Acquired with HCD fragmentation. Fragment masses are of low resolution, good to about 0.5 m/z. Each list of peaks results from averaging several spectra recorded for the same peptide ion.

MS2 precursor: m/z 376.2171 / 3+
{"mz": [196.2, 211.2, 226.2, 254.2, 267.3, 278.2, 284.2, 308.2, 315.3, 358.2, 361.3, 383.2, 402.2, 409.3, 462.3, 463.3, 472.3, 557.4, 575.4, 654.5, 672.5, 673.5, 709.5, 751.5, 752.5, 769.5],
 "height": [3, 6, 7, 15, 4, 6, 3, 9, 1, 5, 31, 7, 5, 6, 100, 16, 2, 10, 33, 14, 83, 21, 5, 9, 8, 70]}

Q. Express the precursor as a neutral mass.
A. In daltons, 1125.629, from (m/z − 1.00728) × 3.

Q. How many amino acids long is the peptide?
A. Residues: 9.

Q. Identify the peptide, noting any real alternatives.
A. TQKPPLTWR (prob. 99%)

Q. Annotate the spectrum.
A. b3+ at 358.2; y2+ at 361.3; y3+ at 462.3; y3+ isotope at 463.3; y4-H2O+ at 557.4; y4+ at 575.4; y5-H2O+ at 654.5; y5+ at 672.5; y5+ isotope at 673.5; y6-H2O+ at 751.5; y6+ at 769.5